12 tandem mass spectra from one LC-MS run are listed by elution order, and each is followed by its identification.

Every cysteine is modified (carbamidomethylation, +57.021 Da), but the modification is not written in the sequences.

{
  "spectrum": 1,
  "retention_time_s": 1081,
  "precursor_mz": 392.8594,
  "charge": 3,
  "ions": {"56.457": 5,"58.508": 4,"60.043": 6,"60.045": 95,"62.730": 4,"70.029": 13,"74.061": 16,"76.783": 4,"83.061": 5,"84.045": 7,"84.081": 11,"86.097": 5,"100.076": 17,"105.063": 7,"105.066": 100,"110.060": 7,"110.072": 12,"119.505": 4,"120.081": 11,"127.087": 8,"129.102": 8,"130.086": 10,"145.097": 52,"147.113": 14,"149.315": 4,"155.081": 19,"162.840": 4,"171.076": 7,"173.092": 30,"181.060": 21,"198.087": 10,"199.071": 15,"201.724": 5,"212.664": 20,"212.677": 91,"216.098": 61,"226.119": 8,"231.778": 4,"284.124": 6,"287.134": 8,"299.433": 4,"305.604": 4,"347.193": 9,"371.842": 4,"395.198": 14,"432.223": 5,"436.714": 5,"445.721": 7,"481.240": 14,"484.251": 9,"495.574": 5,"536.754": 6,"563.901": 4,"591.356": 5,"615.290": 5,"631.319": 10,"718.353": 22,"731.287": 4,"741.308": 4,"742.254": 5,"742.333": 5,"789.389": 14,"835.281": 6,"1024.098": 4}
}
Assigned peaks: 60.045 [a1] | 74.061 [y1^2] | 84.045 [immonium E-H2O] | 84.081 [immonium K-NH3] | 110.072 [immonium H] | 120.081 [immonium F] | 129.102 [y1-H2O] | 130.086 [y1-NH3] | 147.113 [y1] | 198.087 [b2-H2O] | 199.071 [b2-NH3] | 216.098 [b2] | 287.134 [b3] | 347.193 [y3] | 395.198 [y7^2] | 436.714 [y8-H2O^2] | 445.721 [y8^2] | 481.240 [y9^2] | 484.251 [y4] | 536.754 [y10-NH3^2] | 631.319 [y5] | 718.353 [y6] | 789.389 [y7]
Top hit: SQATASFHAEK
Posterior probability: 0.99
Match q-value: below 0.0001
Observed mass: 1175.556 Da

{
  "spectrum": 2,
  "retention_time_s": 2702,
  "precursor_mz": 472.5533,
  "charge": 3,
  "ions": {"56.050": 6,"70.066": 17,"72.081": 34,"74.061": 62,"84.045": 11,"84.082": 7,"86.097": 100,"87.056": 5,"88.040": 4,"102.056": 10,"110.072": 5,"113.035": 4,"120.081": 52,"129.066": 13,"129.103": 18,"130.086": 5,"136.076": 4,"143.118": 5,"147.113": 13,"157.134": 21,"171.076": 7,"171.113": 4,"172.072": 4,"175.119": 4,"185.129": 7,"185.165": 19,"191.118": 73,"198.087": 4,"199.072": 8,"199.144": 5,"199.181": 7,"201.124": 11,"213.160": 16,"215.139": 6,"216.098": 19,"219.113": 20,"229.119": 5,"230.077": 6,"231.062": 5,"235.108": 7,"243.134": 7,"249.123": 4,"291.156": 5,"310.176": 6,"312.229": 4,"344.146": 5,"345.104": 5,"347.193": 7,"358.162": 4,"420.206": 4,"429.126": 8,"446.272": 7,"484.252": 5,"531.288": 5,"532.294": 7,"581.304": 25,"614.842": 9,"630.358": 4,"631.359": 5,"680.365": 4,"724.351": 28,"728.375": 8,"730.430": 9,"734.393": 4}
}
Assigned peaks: 70.066 [immonium P] | 74.061 [y1^2] | 84.045 [immonium E-H2O] | 84.082 [immonium K-NH3] | 86.097 [immonium L/I] | 87.056 [immonium N] | 88.040 [immonium D] | 102.056 [immonium E] | 110.072 [immonium H] | 120.081 [immonium F] | 129.103 [y1-H2O] | 130.086 [y1-NH3] | 147.113 [y1] | 198.087 [b2-H2O] | 199.072 [b2-NH3] | 201.124 [int DI-CO] | 215.139 [int IE-CO] | 216.098 [b2] | 229.119 [int DI] | 230.077 [int ND] | 231.062 [int DD] | 243.134 [int IE] | 291.156 [y5^2] | 344.146 [int DDI] | 345.104 [int NDD] | 347.193 [y3] | 358.162 [int DIE] | 420.206 [y7-H2O^2] | 429.126 [b4-NH3] | 484.252 [y4] | 581.304 [y5] | 728.375 [y6]
Top hit: TNDDIEFPHAEK
Posterior probability: 0.99
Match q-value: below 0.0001
Observed mass: 1414.638 Da

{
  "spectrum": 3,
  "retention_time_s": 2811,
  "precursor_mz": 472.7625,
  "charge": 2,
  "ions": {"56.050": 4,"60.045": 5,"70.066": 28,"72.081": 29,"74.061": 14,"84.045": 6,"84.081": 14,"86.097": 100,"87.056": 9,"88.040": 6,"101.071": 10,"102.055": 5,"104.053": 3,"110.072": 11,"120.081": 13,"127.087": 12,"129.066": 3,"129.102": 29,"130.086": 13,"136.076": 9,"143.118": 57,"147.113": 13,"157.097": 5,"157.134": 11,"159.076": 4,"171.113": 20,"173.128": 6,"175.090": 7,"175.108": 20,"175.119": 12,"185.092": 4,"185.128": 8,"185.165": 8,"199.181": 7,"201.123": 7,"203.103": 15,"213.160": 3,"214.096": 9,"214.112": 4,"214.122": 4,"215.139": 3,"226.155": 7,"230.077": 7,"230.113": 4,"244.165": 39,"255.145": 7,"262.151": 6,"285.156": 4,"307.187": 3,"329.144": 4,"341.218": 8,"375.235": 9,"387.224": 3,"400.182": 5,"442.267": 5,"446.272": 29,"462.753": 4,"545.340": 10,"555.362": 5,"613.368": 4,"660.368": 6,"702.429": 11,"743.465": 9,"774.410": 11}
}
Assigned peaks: 60.045 [immonium S] | 72.081 [immonium V] | 86.097 [immonium L/I] | 87.056 [immonium N] | 88.040 [immonium D] | 143.118 [a2] | 171.113 [b2] | 175.119 [y1] | 262.151 [y2] | 285.156 [b3] | 329.144 [int NDV] | 375.235 [y3] | 400.182 [b4] | 446.272 [y4] | 545.340 [y5] | 660.368 [y6] | 774.410 [y7]
Top hit: GINDVALSR
Posterior probability: 0.99
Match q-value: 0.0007
Observed mass: 943.510 Da

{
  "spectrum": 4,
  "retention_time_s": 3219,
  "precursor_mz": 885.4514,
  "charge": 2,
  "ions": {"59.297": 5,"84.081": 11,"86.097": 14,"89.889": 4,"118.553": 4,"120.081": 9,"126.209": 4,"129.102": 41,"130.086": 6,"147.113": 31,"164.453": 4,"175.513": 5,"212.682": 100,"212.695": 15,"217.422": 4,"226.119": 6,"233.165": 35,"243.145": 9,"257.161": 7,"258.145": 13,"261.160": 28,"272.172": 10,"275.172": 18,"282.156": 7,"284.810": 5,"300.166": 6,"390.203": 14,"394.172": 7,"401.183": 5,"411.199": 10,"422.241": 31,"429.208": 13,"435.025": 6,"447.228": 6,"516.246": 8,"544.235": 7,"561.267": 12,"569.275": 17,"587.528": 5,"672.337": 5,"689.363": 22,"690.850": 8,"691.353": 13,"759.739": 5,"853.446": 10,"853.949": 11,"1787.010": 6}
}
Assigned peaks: 84.081 [immonium K-NH3] | 86.097 [immonium L/I] | 120.081 [immonium F] | 129.102 [y1-H2O] | 130.086 [y1-NH3] | 147.113 [y1] | 233.165 [a2] | 243.145 [int NK] | 257.161 [y2-H2O] | 258.145 [y2-NH3] | 261.160 [b2] | 275.172 [y2] | 300.166 [int GNK] | 390.203 [b3] | 422.241 [y3] | 429.208 [int EGNK] | 447.228 [b4] | 544.235 [b5-NH3] | 561.267 [b5] | 569.275 [y4] | 672.337 [b6-NH3] | 689.363 [b6] | 690.850 [y12^2] | 691.353 [y12^2+i] | 853.446 [precursor-CH4SO^2] | 853.949 [precursor-CH4SO^2+i]
Top hit: IFEGNKPTNSIM(+15.99)FQK
Posterior probability: 0.99
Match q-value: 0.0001
Observed mass: 1768.888 Da

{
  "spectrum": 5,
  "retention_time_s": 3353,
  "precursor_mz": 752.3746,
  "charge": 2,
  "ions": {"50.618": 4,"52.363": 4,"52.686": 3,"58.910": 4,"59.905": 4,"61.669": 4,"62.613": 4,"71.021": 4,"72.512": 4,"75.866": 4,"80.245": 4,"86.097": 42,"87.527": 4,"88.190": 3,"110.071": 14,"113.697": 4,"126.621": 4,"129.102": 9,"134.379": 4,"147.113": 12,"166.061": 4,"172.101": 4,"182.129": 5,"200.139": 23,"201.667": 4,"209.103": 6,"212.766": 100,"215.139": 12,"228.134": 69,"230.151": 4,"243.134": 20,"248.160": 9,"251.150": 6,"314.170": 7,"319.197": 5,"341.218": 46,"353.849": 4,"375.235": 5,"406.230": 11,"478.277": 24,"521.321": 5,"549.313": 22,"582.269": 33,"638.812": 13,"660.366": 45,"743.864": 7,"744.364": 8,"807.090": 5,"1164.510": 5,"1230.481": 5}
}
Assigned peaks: 86.097 [immonium L/I] | 110.071 [immonium H] | 129.102 [y1-H2O] | 147.113 [y1] | 200.139 [a2] | 209.103 [int HA] | 228.134 [b2] | 230.151 [y2-H2O] | 248.160 [y2] | 251.150 [int IH] | 319.197 [y3] | 341.218 [b3] | 406.230 [y4] | 478.277 [b4] | 521.321 [a5] | 549.313 [b5] | 582.269 [y11^2] | 638.812 [y12^2] | 743.864 [precursor-NH3^2] | 744.364 [precursor-NH3^2+i]
Top hit: NLIHASDAFESATK
Posterior probability: 0.99
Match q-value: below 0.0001
Observed mass: 1502.735 Da

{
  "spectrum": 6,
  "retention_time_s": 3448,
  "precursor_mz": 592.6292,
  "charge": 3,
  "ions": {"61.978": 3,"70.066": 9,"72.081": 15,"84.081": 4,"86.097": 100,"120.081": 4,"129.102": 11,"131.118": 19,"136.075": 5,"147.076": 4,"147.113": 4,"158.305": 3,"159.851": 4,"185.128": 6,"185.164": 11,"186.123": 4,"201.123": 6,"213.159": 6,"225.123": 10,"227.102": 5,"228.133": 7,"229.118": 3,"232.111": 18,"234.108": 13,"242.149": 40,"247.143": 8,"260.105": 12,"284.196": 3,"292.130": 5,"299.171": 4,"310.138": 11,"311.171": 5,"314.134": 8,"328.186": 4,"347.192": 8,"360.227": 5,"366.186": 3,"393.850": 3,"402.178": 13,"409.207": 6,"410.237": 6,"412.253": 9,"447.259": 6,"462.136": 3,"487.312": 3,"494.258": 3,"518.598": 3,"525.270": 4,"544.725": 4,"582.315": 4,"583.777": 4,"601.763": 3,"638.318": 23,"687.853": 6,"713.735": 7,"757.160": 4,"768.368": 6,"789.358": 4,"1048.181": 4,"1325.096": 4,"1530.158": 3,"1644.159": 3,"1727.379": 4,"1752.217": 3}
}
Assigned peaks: 70.066 [immonium P] | 72.081 [immonium V] | 84.081 [immonium K-NH3] | 86.097 [immonium L/I] | 120.081 [immonium F] | 129.102 [y1-H2O] | 147.113 [y1] | 225.123 [b2-NH3] | 227.102 [int PE] | 232.111 [int CV-CO] | 242.149 [b2] | 247.143 [int FV] | 260.105 [int CV] | 314.134 [int PES] | 402.178 [b3] | 525.270 [y9^2] | 638.318 [y11^2] | 687.853 [y12^2]
Top hit: IQCVPESPDSFVNRK
Posterior probability: 0.90
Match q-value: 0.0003
Observed mass: 1774.866 Da

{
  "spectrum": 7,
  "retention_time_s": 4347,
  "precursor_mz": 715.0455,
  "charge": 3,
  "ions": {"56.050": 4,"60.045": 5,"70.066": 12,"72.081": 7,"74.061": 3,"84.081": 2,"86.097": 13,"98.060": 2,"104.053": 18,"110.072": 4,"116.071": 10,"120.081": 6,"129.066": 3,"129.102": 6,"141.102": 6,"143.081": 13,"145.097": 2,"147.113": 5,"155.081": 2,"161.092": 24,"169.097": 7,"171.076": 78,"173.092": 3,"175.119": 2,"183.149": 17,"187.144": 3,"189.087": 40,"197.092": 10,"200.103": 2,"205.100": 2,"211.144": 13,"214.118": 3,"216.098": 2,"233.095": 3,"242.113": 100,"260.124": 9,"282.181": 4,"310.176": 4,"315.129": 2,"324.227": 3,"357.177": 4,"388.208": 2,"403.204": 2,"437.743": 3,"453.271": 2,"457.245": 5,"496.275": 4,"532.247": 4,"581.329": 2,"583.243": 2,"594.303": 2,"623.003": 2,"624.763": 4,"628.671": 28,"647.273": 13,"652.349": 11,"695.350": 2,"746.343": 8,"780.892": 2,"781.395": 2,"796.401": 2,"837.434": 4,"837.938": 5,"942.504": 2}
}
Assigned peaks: 60.045 [a1] | 70.066 [immonium P] | 72.081 [immonium V] | 74.061 [y1^2] | 84.081 [immonium K-NH3] | 86.097 [immonium L/I] | 110.072 [immonium H] | 120.081 [immonium F] | 129.102 [y1-H2O] | 141.102 [int AP-CO] | 145.097 [int TA-CO] | 147.113 [y1] | 155.081 [int TA-H2O] | 161.092 [a2] | 169.097 [int AP] | 171.076 [b2-H2O] | 173.092 [int TA] | 183.149 [int PI-CO] | 189.087 [b2] | 211.144 [int PI] | 242.113 [b3-H2O] | 260.124 [b3] | 282.181 [int API] | 310.176 [y2] | 324.227 [int PIL] | 357.177 [b4] | 453.271 [int PILE] | 457.245 [y3] | 581.329 [int PILEQ] | 594.303 [y4] | 628.671 [y16^3] | 652.349 [y11^2] | 695.350 [y5] | 780.892 [y13^2] | 781.395 [y13^2+i] | 796.401 [y6] | 837.434 [y14^2] | 837.938 [y14^2+i] | 942.504 [y16^2]
Top hit: STAPILEQHGVTITTHFYK
Posterior probability: 0.99
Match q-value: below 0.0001
Observed mass: 2142.115 Da
Likely also present: AGADDKEEFMATMVDENNR/3 at m/z 714.97, with 129.066 [b2] | 175.119 [y1] | 200.103 [b3] | 315.129 [b4] | 403.204 [y3] | 532.247 [y4] | 647.273 [y5] | 746.343 [y6]

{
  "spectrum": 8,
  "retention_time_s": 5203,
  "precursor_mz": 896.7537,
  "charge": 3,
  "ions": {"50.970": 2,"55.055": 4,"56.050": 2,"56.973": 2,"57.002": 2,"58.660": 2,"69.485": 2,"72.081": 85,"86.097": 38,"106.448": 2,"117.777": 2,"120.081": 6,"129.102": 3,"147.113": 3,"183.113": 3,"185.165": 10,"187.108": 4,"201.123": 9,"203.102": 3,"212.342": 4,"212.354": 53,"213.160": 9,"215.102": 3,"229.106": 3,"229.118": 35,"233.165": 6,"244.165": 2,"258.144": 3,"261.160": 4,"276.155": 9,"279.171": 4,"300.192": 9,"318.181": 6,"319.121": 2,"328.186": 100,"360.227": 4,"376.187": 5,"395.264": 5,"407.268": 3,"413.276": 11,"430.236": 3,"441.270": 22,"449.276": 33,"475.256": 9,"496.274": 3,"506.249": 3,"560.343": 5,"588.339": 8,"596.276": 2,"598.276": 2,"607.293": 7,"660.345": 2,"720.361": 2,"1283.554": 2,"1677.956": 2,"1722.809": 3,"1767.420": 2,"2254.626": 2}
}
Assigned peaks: 72.081 [immonium V] | 86.097 [immonium L/I] | 120.081 [immonium F] | 129.102 [y1-H2O] | 147.113 [y1] | 185.165 [int VL-CO] | 187.108 [int DV-CO] | 201.123 [a2] | 203.102 [y3^2] | 213.160 [int VL] | 215.102 [int DV] | 229.118 [b2] | 233.165 [int LF-CO] | 258.144 [y2-H2O] | 261.160 [int LF] | 276.155 [y2] | 300.192 [a3] | 328.186 [b3] | 360.227 [int VLF] | 413.276 [a4] | 441.270 [b4] | 475.256 [int DVLF] | 506.249 [y4] | 560.343 [a5] | 588.339 [b5] | 607.293 [y5]
Top hit: LDVLFNNAGIM(+15.99)HPDDDNAITTEEK
Posterior probability: 0.90
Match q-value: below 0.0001
Observed mass: 2687.239 Da

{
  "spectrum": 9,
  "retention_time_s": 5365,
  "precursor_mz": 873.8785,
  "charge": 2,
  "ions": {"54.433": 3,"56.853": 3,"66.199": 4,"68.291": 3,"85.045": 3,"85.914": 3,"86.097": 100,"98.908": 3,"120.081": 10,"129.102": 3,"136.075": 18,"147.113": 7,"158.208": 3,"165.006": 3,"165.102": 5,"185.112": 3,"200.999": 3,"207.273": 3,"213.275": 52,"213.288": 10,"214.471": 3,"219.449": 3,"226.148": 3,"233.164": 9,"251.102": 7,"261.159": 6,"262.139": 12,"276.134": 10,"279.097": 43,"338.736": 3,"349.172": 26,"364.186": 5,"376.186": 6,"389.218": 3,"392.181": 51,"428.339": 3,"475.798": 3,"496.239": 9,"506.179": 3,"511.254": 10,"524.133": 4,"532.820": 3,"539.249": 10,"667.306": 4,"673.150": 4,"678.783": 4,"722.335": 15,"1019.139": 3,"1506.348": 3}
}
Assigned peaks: 86.097 [immonium L/I] | 120.081 [immonium F] | 129.102 [y1-H2O] | 136.075 [immonium Y] | 147.113 [y1] | 233.164 [int IF-CO] | 251.102 [a2] | 261.159 [int IF] | 262.139 [y2] | 276.134 [int FQ] | 279.097 [b2] | 349.172 [y3] | 364.186 [a3] | 376.186 [int DIF] | 389.218 [int IFQ] | 392.181 [b3] | 496.239 [y4] | 511.254 [a4] | 539.249 [b4] | 667.306 [b5] | 722.335 [y6]
Top hit: YDIFQENDPEFSDK
Posterior probability: 0.99
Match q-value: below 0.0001
Observed mass: 1745.742 Da

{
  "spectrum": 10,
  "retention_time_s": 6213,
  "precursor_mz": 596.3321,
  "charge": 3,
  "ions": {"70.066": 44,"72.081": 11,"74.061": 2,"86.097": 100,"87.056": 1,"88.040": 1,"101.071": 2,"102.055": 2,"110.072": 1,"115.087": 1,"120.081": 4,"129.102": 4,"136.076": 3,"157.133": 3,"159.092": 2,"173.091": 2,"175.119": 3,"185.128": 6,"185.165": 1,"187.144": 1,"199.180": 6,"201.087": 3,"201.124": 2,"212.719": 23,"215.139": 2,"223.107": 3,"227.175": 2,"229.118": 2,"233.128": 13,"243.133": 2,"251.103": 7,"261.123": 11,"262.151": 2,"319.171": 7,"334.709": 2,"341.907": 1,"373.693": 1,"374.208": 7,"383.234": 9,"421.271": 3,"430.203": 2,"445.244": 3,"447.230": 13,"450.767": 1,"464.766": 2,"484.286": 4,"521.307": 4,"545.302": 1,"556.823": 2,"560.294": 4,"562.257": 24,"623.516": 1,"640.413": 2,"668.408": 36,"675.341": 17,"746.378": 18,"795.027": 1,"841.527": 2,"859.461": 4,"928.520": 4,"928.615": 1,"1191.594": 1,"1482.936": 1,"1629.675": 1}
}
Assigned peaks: 70.066 [immonium P] | 72.081 [immonium V] | 86.097 [immonium L/I] | 88.040 [immonium D] | 101.071 [immonium Q] | 136.076 [immonium Y] | 157.133 [int LA-CO] | 175.119 [y1] | 185.128 [int LA] | 199.180 [int LL-CO] | 201.124 [int DL-CO] | 227.175 [int LL] | 229.118 [int DL] | 233.128 [int PY-CO] | 261.123 [int PY] | 262.151 [y2] | 319.171 [y3] | 334.709 [b6^2] | 373.693 [y7^2] | 374.208 [int PYL] | 383.234 [b7^2] | 430.203 [y4-NH3] | 445.244 [int LAPY] | 447.230 [y4] | 464.766 [b8^2] | 484.286 [b4] | 521.307 [b9^2] | 556.823 [b10^2] | 560.294 [y10^2] | 562.257 [y5] | 640.413 [a6] | 668.408 [b6] | 675.341 [y6] | 746.378 [y7] | 859.461 [y8] | 928.520 [b8]
Top hit: RVDLLAPYLALDQGSR
Posterior probability: 0.99
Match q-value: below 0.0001
Observed mass: 1785.974 Da

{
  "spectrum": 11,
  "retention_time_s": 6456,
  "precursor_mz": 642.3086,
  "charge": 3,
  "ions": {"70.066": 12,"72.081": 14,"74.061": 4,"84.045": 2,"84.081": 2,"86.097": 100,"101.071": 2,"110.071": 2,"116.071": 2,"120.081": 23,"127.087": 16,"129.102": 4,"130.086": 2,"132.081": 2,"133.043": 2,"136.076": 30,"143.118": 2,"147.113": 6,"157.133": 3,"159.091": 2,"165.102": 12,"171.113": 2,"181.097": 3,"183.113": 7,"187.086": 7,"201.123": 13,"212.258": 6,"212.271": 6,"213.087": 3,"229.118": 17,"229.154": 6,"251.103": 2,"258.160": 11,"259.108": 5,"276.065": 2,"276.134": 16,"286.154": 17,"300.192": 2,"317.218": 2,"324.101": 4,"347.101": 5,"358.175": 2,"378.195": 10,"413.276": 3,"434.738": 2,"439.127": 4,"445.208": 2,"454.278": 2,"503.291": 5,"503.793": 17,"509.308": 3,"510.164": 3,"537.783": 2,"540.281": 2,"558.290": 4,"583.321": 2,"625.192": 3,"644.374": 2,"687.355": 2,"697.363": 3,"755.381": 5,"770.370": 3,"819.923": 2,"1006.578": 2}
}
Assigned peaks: 74.061 [y1^2] | 84.045 [immonium E-H2O] | 84.081 [immonium K-NH3] | 86.097 [immonium L/I] | 110.071 [immonium H] | 129.102 [y1-H2O] | 130.086 [y1-NH3] | 133.043 [immonium C(cam)] | 136.076 [immonium Y] | 143.118 [int GI-CO] | 147.113 [y1] | 171.113 [int GI] | 201.123 [a2] | 229.118 [b2] | 276.065 [int CD] | 300.192 [y3-NH3] | 317.218 [y3] | 324.101 [int YC] | 347.101 [int CDA] | 439.127 [int DYC] | 454.278 [y4] | 510.164 [int YCDA] | 537.783 [y9^2] | 583.321 [y5] | 687.355 [y12^2] | 697.363 [y6]
Top hit: LDYCDAITYLNEHGIK
Posterior probability: 0.99
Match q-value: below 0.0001
Observed mass: 1923.904 Da

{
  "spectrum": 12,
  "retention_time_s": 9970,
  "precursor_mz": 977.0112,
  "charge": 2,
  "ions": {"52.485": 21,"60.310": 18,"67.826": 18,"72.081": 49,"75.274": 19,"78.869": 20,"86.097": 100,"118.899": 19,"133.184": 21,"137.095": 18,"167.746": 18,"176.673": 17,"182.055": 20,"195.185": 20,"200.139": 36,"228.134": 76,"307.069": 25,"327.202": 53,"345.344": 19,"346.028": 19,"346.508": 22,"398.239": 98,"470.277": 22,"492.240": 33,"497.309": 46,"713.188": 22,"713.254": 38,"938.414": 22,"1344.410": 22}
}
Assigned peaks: 72.081 [immonium V] | 86.097 [immonium L/I] | 200.139 [a2] | 228.134 [b2] | 327.202 [b3] | 398.239 [b4] | 492.240 [y5] | 497.309 [b5]
Top hit: NIVAVAAGFIDGLGYGSNSK
Posterior probability: 0.90
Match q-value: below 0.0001
Observed mass: 1952.008 Da

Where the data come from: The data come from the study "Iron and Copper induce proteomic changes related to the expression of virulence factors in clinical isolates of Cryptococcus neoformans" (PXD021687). Source organism: Cryptococcus neoformans VNI. The sample: strain: clinical isolate 2807 (VNI); material: cytoplasmic protein extract of yeast cells; medium: minimal medium. Protein cleavage by trypsin. The instrument was Q Exactive HF.